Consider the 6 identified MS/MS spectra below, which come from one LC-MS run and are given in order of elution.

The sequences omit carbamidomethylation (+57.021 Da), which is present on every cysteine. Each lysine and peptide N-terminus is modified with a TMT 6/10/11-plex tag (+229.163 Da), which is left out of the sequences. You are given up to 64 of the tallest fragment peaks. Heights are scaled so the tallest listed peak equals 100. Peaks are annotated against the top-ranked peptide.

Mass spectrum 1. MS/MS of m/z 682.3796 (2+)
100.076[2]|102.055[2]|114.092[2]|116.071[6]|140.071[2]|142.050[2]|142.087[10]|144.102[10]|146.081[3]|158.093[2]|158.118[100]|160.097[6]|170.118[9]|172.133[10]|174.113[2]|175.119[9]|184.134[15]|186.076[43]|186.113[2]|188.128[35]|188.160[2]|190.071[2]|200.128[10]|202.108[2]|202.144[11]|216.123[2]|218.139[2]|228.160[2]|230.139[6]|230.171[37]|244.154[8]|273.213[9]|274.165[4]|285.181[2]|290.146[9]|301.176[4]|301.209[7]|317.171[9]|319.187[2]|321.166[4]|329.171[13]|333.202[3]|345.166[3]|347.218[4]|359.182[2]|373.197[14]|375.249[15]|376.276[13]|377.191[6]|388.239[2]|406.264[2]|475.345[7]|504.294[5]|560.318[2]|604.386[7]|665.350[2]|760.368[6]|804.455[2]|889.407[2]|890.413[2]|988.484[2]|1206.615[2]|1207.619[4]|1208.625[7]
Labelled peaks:
y1: 376.276
y2: 475.345
y3: 604.386
b1: 301.209
b2: 388.239
b5: 760.368
b6: 889.407
b7: 988.484
a1: 273.213
immonium E: 102.055
cleaved tag: 230.171
b6 13C: 890.413
Leading candidate: ASQEDEVK, high

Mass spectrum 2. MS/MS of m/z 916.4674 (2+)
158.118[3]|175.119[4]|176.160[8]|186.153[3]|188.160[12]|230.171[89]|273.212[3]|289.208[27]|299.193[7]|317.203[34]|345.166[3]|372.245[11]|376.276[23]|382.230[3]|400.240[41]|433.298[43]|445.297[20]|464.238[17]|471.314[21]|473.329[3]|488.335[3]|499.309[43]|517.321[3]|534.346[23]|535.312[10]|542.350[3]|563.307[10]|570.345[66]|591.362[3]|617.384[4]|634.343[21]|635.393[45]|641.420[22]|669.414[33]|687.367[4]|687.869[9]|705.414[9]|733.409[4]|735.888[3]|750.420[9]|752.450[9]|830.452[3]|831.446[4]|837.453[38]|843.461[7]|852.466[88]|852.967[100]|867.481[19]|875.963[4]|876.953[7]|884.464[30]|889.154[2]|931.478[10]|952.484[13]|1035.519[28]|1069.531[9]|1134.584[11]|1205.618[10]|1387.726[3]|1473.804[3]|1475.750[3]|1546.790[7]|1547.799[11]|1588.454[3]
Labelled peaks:
y1: 376.276
y2: 433.298
y3: 534.346
y4: 635.393
y5: 750.420
y6: 837.453
y7: 952.484
b1: 317.203
b2: 464.238
b3: 563.307
b4: 634.343
b5: 733.409
y3-17: 517.321
y4-18: 617.384
y8-64: 1035.519
y9-64: 1134.584
y10-64: 1205.618
b2-64: 400.240
b3-64: 499.309
b4-64: 570.345
b5-64: 669.414
b7-64: 931.478
a1: 289.208
a3: 535.312
a5: 705.414
parent-64^2: 884.464
cleaved tag: 230.171
Leading candidate: SM[Oxidation]VAVM[Oxidation]DSDTTGK, very high

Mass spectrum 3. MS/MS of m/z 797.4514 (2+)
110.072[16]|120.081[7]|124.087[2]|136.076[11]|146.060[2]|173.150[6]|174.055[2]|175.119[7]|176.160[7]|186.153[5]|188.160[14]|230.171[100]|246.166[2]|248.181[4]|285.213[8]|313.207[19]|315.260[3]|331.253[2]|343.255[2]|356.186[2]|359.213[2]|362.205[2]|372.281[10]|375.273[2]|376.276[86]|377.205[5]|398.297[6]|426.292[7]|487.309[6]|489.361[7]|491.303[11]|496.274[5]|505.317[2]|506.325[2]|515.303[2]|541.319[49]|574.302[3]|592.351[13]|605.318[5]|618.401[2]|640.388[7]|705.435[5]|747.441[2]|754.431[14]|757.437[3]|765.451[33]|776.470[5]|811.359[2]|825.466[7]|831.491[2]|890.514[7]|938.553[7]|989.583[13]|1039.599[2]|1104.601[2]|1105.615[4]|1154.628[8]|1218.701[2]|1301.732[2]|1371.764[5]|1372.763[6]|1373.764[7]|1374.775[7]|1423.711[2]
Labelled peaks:
y1: 376.276
y2: 491.303
y3: 592.351
y4: 705.435
y5: 776.470
y6: 890.514
y7: 989.583
y8: 1104.601
b1: 377.205
b3: 605.318
b2-64: 426.292
b3-64: 541.319
b4-64: 640.388
b5-64: 754.431
b6-64: 825.466
b7-64: 938.553
b8-64: 1039.599
b9-64: 1154.628
parent-64^2: 765.451
cleaved tag: 230.171
Leading candidate: M[Oxidation]IDVNALTDK, very high

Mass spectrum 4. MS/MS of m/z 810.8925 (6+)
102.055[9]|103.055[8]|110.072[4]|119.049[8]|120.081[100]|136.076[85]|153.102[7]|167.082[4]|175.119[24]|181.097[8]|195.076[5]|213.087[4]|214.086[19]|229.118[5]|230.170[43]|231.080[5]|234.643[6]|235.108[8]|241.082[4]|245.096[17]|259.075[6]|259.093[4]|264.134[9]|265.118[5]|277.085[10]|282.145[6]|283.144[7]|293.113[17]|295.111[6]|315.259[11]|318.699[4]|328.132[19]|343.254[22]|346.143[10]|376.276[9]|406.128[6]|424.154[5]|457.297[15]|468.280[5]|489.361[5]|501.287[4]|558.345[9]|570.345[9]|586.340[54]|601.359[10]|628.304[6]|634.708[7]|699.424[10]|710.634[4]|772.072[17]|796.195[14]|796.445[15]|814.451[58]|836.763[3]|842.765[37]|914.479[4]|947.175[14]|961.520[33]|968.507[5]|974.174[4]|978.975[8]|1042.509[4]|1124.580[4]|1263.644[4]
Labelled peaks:
y1: 175.119
y3: 468.280
y3^2: 234.643
y16^2: 978.975
y17^3: 772.072
y19^2: 1263.644
y19^3: 842.765
b1: 343.254
b2: 457.297
b3: 586.340
b4: 699.424
b5: 814.451
b6: 961.520
b7: 1124.580
y8-17: 1042.509
b5-18: 796.445
a1: 315.259
a3: 558.345
PD internal: 213.087
ID internal: 229.118
SF internal: 235.108
EE-18 internal: 241.082
PM[Oxidation] internal: 245.096
M[Oxidation]E-18 internal: 259.075
EE internal: 259.093
YE-28 internal: 265.118
M[Oxidation]E internal: 277.085
YE internal: 293.113
FM[Oxidation] internal: 295.111
PM[Oxidation]T-18 internal: 328.132
PM[Oxidation]T internal: 346.143
M[Oxidation]EE internal: 406.128
FM[Oxidation]E internal: 424.154
PDK internal: 570.345
immonium E: 102.055
immonium H: 110.072
immonium F: 120.081
immonium Y: 136.076
cleaved tag: 230.170
Leading candidate: LNEIDFYEAFM[Oxidation]EEPM[Oxidation]TIPDKPNSEEEIVSFVEEHRR, high

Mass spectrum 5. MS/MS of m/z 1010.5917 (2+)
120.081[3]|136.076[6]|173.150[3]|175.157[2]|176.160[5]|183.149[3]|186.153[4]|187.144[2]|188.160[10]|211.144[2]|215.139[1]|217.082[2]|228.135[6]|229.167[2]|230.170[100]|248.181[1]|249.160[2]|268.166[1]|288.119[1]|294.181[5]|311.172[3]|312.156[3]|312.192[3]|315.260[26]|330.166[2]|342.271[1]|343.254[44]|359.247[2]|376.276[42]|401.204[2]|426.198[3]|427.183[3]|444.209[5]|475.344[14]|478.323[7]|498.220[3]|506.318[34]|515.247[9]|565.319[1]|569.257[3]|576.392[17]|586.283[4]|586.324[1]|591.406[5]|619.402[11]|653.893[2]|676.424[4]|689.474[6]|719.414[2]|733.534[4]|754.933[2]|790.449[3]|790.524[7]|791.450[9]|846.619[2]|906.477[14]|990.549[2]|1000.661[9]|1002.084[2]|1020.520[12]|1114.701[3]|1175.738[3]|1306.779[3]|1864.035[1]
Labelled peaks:
y1: 376.276
y2: 475.344
y3: 576.392
y4: 689.474
y5: 790.524
y7: 1000.661
y8: 1114.701
b1: 343.254
b2: 506.318
b3: 619.402
b4: 676.424
b5: 791.450
b6: 906.477
b7: 1020.520
y1-17: 359.247
a1: 315.260
a2: 478.323
a3: 591.406
parent-17^2: 1002.084
PL-28 internal: 183.149
LT-28 internal: 187.144
PL internal: 211.144
LT internal: 215.139
PLT-18 internal: 294.181
PLT internal: 312.192
immonium Y: 136.076
cleaved tag: 230.170
Leading candidate: IYIGDDNPLTLTVK, very high

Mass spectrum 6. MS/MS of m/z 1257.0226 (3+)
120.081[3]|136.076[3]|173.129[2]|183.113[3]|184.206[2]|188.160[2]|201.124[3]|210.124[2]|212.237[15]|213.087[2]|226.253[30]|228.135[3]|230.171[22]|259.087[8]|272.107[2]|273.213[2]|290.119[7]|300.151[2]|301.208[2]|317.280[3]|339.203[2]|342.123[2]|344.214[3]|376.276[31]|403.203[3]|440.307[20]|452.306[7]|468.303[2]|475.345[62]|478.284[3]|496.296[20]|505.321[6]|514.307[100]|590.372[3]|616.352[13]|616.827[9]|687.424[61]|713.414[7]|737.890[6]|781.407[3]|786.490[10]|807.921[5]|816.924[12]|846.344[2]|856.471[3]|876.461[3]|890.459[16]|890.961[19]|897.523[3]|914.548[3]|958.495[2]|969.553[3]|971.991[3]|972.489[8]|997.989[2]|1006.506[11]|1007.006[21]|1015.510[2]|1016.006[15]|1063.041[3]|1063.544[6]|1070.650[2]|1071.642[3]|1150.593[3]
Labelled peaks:
y1: 376.276
y2: 475.345
y3: 590.372
y4: 687.424
y4^2: 344.214
y5: 786.490
y6: 914.548
y8: 1070.650
b1: 301.208
b4: 616.352
b9^2: 616.827
b11^2: 737.890
b12^2: 781.407
b13^2: 816.924
b14^2: 890.459
b15^2: 971.991
b16^2: 1015.510
y6-17: 897.523
b13-18^2: 807.921
b16-18^2: 1006.506
b17-18^2: 1063.041
b17-17^2: 1063.544
a1: 273.213
SL-28 internal: 173.129
SL-18 internal: 183.113
SL internal: 201.124
PD internal: 213.087
VQ internal: 228.135
immonium F: 120.081
immonium Y: 136.076
cleaved tag: 230.171
b14^2 13C: 890.961
b16-18^2 13C: 1007.006
Leading candidate: ASLDRPFTDLESAFYSIVGLSSLGVQVPDVK, very high

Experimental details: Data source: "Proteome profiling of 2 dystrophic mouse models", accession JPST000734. Sample: Mus musculus. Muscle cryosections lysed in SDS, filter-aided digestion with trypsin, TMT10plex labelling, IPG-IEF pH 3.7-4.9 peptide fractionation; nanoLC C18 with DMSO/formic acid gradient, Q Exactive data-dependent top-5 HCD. Sample conditions: strain: C57BL/6 background; material: tibialis anterior muscle; health: mixed: healthy and Duchenne muscular dystrophy models; time: 80 weeks of age; multiplexed genotypes: wild type, mdx, mdx52 (3 mice each); fraction: IEF fraction 29. The protease here was trypsin. Peptides were fragmented with HCD and the spectra were recorded on Q Exactive.